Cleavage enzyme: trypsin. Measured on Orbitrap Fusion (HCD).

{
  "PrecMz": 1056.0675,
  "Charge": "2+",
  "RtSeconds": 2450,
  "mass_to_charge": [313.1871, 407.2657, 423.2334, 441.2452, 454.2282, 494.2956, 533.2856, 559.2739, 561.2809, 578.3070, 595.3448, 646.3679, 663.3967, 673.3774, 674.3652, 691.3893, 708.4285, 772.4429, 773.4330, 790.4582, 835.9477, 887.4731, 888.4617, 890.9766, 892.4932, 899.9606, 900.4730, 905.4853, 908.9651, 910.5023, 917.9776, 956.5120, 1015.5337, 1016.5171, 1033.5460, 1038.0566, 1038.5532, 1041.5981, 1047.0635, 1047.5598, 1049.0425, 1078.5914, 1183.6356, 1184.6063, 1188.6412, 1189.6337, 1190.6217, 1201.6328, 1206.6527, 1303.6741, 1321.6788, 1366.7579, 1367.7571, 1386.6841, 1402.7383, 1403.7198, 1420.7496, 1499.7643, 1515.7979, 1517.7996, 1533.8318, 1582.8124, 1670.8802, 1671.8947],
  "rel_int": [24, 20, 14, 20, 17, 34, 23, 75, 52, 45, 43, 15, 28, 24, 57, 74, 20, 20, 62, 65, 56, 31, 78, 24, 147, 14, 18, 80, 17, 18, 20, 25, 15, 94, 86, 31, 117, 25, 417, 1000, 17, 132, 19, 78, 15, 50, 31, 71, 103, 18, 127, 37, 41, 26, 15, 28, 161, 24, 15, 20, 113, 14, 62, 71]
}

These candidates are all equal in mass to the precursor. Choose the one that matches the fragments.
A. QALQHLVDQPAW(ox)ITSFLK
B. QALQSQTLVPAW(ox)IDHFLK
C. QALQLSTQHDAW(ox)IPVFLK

Option A. Number of matched b and y ions: 21 for A, 8 for B and 7 for C.

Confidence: 90%
Labelled peaks: 313.1871 b3 | 407.2657 y3 | 423.2334 b4-H2O | 441.2452 b4 | 494.2956 y4 | 561.2809 b5-NH3 | 578.3070 b5 | 595.3448 y5 | 663.3967 a6 | 673.3774 b6-H2O | 674.3652 b6-NH3 | 691.3893 b6 | 708.4285 y6 | 772.4429 b7-H2O | 773.4330 b7-NH3 | 790.4582 b7 | 835.9477 y14++ | 887.4731 b8-H2O | 888.4617 b8-NH3 | 890.9766 y15-H2O++ | 892.4932 y7-H2O | 905.4853 b8 | 910.5023 y7 | 956.5120 y16++ | 1015.5337 b9-H2O | 1016.5171 b9-NH3 | 1033.5460 b9 | 1047.0635 precursor-H2O++ | 1047.5598 precursor-NH3++ | 1078.5914 y9 | 1184.6063 b11-NH3 | 1188.6412 y10-H2O | 1189.6337 y10-NH3 | 1201.6328 b11 | 1206.6527 y10 | 1303.6741 y11-H2O | 1321.6788 y11 | 1386.6841 b12-NH3 | 1402.7383 y12-H2O | 1420.7496 y12 | 1499.7643 b13-NH3 | 1533.8318 y13 | 1670.8802 y14 | 1671.8947 y14 M+1